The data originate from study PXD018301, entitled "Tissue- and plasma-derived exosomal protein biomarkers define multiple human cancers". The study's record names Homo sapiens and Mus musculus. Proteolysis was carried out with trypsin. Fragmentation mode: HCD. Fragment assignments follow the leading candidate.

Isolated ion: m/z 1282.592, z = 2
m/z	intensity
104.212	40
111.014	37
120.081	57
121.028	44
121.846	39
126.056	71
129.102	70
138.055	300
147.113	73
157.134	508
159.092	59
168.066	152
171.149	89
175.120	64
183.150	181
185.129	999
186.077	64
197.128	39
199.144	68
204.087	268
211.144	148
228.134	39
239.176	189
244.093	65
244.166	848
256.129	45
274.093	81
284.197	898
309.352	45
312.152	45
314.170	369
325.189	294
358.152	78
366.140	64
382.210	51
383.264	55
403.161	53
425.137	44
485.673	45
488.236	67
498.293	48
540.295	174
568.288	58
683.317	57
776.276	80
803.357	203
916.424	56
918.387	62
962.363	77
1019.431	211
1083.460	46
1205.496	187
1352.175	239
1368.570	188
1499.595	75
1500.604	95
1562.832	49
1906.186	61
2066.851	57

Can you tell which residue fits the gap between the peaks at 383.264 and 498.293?
The difference is 115.029, which corresponds to aspartate (D), residue mass 115.027.

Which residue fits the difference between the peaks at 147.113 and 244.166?
The peaks are 97.053 apart, matching proline (P) with residue mass 97.053.

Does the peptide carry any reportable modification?
No modifications to list.

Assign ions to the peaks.
y1	147.113
y2	244.166
y4	488.236
y6	803.357
y7	918.387
y8	1019.431
y10	1368.570
b2	185.129
b3	284.197
b4	383.264
b5	498.293
y1-H2O	129.102
a2	157.134
internal-VV-CO	171.149
internal-PL-CO	183.150
internal-VV	199.144
internal-PL	211.144
internal-LN	228.134
internal-VVD	314.170
internal-PLN	325.189
internal-NGW	358.152
internal-PLNG	382.210
internal-WTD	403.161
internal-PLNGW	568.288
immonium W	159.092

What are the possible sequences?
AIVVDPLNGWMYWTDWEEDPK
Match probability: 0.99

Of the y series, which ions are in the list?
y1, y2, y4, y6, y7, y8 and y10.

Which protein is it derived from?
Prolow-density lipoprotein receptor-related protein 1 (LRP1, Q07954, Homo sapiens), residues 652 to 672 (not unique: other genes encoding it, 1).